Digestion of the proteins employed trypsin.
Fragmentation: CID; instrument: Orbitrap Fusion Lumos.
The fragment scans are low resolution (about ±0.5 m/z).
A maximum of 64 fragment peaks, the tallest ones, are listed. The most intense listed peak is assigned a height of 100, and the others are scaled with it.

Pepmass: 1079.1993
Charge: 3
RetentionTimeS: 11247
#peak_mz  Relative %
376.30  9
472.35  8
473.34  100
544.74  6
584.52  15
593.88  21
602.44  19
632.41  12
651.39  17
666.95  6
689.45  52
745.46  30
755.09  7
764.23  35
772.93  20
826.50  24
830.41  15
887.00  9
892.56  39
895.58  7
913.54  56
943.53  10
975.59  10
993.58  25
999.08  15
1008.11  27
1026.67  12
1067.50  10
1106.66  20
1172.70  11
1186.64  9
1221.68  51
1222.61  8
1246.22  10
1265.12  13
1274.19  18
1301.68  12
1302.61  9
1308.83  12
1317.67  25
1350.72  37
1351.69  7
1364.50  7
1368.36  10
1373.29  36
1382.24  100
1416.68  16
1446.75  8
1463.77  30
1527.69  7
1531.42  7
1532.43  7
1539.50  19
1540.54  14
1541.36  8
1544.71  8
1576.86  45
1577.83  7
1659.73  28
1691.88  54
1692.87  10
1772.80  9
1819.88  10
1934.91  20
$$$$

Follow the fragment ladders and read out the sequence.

Precursor at m/z 1079.1993 and 3+, hence neutral mass 3234.576 Da.

The y series goes from the C-terminus, and its starting value is water plus a proton (19.018):
y1 376.30: +357.28 = K(+229.16)
y2 473.34: +97.04 = P
y3 602.44: +129.10 = E
y4 689.45: +87.01 = S
y5 826.50: +137.05 = H
y6 913.54: +87.04 = S
y7 1026.67: +113.13 = L/I
y8 1186.64: +159.97 = C(+57.02)
y9 1301.68: +115.04 = D
y10 1416.68: +115.00 = D
y11 1544.71: +128.03 = Q
y12 1659.73: +115.02 = D
y13 1772.80: +113.07 = L/I
Whole peptide (MH+) minus the last y ion: 1462.78 = residues not identified by this step

b-ion series, N-terminus onward, starting at 1.007 (a proton):
b? 632.41: +631.40 = residues not identified by this step
b? 745.46: +113.05 = L/I
b? 892.56: +147.10 = F
b? 993.58: +101.02 = T
b? 1106.66: +113.08 = L/I
b? 1221.68: +115.02 = D
b? 1350.72: +129.04 = E
b? 1463.77: +113.05 = L/I
b? 1576.86: +113.09 = L/I
b? 1691.88: +115.02 = D
b? 1819.88: +128.00 = Q
b? 1934.91: +115.03 = D

So far the sequence reads [631.40 Da]LFTLDELLDQDDC[Carbamidomethyl]LSHSEPK[TMT6plex], with masses in place of the unread parts. Each L may be isoleucine.

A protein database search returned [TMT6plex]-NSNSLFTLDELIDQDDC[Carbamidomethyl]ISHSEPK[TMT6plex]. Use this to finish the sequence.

The gap of 631.40 is [TMT6plex]-NSNS, calculated 631.313.
Peptide mass: 3234.576 Da (calculated).

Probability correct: 99%
What each peak is: 473.34 (y2); 1382.24 (b22²⁺); 913.54 (y6); 1691.88 (b13); 689.45 (y4); 1221.68 (b9); 1576.86 (b12); 892.56 (b6); 1350.72 (b10); 1373.29 (b22-H2O²⁺); 1463.77 (b11); 745.46 (b5); 1659.73 (y12); 1008.11 (y15²⁺); 993.58 (b7); 1317.67 (b21²⁺); 826.50 (y5); 593.88 (y8²⁺); 1106.66 (b8); 1934.91 (b15); 772.93 (y11²⁺); 602.44 (y3); 1274.19 (b20²⁺); 651.39 (y9²⁺); 1416.68 (y10); 830.41 (y12²⁺); 999.08 (y15-H2O²⁺); 1265.12 (b20-H2O²⁺); 632.41 (b4); 1026.67 (y7); 1301.68 (y9); 1308.83 (b21-H2O²⁺); 1172.70 (y18²⁺); 1692.87 (b13 isotope); 1819.88 (b14); 975.59 (b7-H2O); 1246.22 (y19²⁺); 943.53 (y14²⁺); 1772.80 (y13); 376.30 (y1); 1186.64 (y8); 887.00 (y13²⁺); 1446.75 (y23²⁺ or b11-NH3); 1222.61 (b9 isotope); 1544.71 (y11); 1577.83 (b12 isotope); 1351.69 (b10 isotope); 1527.69 (y11-NH3); 895.58 (y6-H2O)